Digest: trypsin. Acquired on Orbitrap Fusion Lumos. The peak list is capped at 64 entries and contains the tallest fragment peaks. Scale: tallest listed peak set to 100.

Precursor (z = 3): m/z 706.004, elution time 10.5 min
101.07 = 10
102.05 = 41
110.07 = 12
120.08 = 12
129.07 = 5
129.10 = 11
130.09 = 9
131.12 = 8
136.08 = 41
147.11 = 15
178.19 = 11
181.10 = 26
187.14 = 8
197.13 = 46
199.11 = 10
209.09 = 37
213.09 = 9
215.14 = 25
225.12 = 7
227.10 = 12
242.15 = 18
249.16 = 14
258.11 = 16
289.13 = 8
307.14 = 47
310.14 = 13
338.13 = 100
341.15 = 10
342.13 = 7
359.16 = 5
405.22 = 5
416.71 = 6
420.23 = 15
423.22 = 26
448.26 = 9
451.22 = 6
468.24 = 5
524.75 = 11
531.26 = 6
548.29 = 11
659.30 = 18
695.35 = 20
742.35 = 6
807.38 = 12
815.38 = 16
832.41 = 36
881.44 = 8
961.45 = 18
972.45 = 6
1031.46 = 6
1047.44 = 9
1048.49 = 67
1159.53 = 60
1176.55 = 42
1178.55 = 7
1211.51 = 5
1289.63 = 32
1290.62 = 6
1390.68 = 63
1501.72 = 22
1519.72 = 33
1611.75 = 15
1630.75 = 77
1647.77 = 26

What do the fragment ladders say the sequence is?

The neutral mass calculated from the precursor m/z 706.004 and charge 3+ is 2114.990 Da.

We read the y series from the C-terminus, starting from water plus a proton (19.018):
y1 147.11: +128.09 = K
y2 307.14: +160.03 = C(+57.02)
y3 420.23: +113.09 = L/I
y4 548.29: +128.06 = Q
y5 695.35: +147.06 = F
y6 832.41: +137.06 = H
y7 961.45: +129.04 = E
y8 1048.49: +87.04 = S
y9 1176.55: +128.06 = Q
y10 1289.63: +113.08 = L/I
y11 1390.68: +101.05 = T
y12 1519.72: +129.04 = E
y13 1647.77: +128.05 = Q
Last y -> MH+ (whole peptide): 468.23 = a gap, not read here

These steps get as far as {468.23}QETLQSEHFQLC[Carbamidomethyl]K, leaving the gaps open. Each L may be isoleucine.

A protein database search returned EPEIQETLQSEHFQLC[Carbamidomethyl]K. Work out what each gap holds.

468.23 Da is EPEI, whose residues add up to 468.222.
Its calculated mass is 2114.994 Da, and the precursor gives 2114.990.

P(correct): 0.99
Marked peaks:
ion	m/z
y1	147.11
y2	307.14
y3	420.23
y4	548.29
y5	695.35
y6	832.41
y6++	416.71
y7	961.45
y8	1048.49
y8++	524.75
y9	1176.55
y10	1289.63
y11	1390.68
y12	1519.72
y13	1647.77
b2	227.10
y1-H2O	129.10
y1-NH3	130.09
y2-H2O	289.13
y4-NH3	531.26
y6-NH3	815.38
y8-NH3	1031.46
y9-NH3	1159.53
y12-H2O	1501.72
y13-NH3	1630.75
b2-H2O	209.09
b3-H2O	338.13
b4-H2O	451.22
a1	102.05
a2	199.11
int(TL-CO)	187.14
int(TL-H2O)	197.13
int(TL)	215.14
int(IQ)	242.15
int(QE)	258.11
int(QET-H2O)	341.15
int(QET)	359.16
int(PEIQ)	468.24
immonium Q	101.07
immonium H	110.07
immonium F	120.08